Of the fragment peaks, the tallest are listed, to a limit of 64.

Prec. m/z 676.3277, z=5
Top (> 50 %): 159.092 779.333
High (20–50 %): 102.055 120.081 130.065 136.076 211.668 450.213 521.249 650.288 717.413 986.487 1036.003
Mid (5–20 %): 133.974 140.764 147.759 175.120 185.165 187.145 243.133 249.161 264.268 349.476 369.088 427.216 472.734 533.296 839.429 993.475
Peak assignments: 159.092 -> immonium W, 779.333 -> y7, 450.213 -> y4, 136.076 -> immonium Y, 521.249 -> y5, 102.055 -> immonium E, 650.288 -> y6, 120.081 -> immonium F, 249.161 -> a2, 993.475 -> y9, 243.133 -> internal LE, 533.296 -> b15+++, 175.120 -> y1
Best hit: YLGIHIASPVFDGAREEDVWETLEEAGMSR
Confidence: 0.60
Precursor neutral mass: 3376.602 Da

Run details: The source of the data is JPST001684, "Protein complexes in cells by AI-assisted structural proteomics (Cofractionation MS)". Sample source (organism): Bacillus subtilis subsp. subtilis str. 168. Sample details: strain: 168. Digestion enzyme: trypsin. The mass spectrometer used for acquisition was Q Exactive.